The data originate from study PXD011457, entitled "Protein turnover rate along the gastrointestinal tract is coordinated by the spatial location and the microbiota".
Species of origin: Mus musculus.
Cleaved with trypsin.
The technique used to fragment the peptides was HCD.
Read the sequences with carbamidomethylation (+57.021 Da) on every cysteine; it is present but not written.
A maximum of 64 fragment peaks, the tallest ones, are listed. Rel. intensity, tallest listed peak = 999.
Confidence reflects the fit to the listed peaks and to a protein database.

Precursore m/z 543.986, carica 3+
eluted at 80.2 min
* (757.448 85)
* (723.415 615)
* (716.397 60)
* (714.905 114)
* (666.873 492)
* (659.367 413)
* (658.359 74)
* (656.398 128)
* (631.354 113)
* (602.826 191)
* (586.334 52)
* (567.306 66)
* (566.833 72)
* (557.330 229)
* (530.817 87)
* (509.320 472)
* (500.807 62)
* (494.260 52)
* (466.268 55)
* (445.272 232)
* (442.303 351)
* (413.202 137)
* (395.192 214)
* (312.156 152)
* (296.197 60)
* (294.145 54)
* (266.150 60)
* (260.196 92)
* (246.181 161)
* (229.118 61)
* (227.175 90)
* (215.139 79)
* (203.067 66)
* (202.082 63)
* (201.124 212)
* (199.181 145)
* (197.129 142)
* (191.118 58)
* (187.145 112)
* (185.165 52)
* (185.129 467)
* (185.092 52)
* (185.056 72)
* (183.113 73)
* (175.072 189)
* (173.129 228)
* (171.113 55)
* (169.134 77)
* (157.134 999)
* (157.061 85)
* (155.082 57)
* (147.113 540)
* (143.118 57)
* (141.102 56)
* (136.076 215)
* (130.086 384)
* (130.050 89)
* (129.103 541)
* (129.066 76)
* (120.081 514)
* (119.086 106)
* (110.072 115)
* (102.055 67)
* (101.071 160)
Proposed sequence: ALLAEDARFQRLVK
Probability correct: 99%
Mods: none | Calculated monoisotopic mass: 1628.9362 Da | Intensity explained: 54% | Cleavages seen: 7 of 13 | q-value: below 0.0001 | From protein: FAST kinase domain-containing protein 4 (Tbrg4, Q91YM4) | Position in protein: 117-130 | Species: Mus musculus
Peaks accounted for: 101.071 (imm Q), 102.055 (imm E), 120.081 (imm F), 129.103 (y1-H2O), 130.086 (y1-NH3), 147.113 (y1), 157.134 (a2), 185.129 (b2), 199.181 (int LL-CO), 227.175 (int LL), 246.181 (y2), 500.807 (y8-NH3^2+), 509.320 (y8^2+), 566.833 (y9^2+), 631.354 (y10^2+), 658.359 (y11-NH3^2+), 666.873 (y11^2+), 714.905 (y12-NH3^2+), 723.415 (y12^2+)